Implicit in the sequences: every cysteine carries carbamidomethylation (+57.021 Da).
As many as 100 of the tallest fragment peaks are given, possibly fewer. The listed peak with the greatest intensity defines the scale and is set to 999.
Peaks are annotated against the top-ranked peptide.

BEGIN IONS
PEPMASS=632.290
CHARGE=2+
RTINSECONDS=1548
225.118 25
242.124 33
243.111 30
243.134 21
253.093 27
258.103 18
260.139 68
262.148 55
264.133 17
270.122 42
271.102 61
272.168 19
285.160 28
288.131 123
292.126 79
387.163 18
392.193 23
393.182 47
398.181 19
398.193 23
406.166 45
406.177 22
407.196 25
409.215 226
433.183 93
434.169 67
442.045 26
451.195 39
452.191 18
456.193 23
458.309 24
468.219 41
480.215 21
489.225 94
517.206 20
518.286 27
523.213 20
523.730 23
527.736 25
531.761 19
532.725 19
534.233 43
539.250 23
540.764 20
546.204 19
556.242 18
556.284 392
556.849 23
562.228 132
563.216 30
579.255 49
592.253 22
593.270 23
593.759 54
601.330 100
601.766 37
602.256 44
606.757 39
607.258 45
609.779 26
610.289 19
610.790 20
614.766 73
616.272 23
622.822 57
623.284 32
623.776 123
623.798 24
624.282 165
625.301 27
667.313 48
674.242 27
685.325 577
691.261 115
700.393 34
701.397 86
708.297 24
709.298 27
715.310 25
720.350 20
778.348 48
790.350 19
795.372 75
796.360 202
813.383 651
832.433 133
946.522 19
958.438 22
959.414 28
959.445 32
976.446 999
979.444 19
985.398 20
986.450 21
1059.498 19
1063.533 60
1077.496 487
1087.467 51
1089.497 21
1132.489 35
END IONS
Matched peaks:
a2 260.139
y2 262.148
internal YQ-CO 264.133
b2-H2O 270.122
b2 288.131
internal YQ 292.126
y3-NH3 392.193
y6-H2O++ 398.193
y6++ 407.196
y3 409.215
b3-H2O 433.183
b3 451.195
y7-NH3++ 480.215
y8++ 539.250
y4 556.284
b4-NH3 562.228
b4 579.255
parent-H2O++ 623.284
parent-NH3++ 623.776
parent-NH3++ iso1 624.282
y5-H2O 667.313
y5 685.325
b5-NH3 691.261
b5 708.297
y6-H2O 795.372
y6-NH3 796.360
y6 813.383
y7-H2O 958.438
y7-NH3 959.414
y7 976.446
b7-NH3 985.398
y8 1077.496
Best match: WTYQEFFSR (confidence 0.99)
Molecular formula: C61H78N14O16
Monoisotopic mass: 1262.5720 Da
Explained intensity: 68%
From protein: Unconventional myosin-Va (MYO5A, Q9Y4I1)
Position in protein: 701-709

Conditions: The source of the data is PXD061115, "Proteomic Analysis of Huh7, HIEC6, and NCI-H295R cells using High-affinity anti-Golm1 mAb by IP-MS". Material from Homo sapiens was analysed. Sample details: strain: NCI-H295R; treatment: control IgG pull-down; extract: immunoprecipitation. Digestion: trypsin. Note that the instrument was Bruker Daltonics timsTOF series.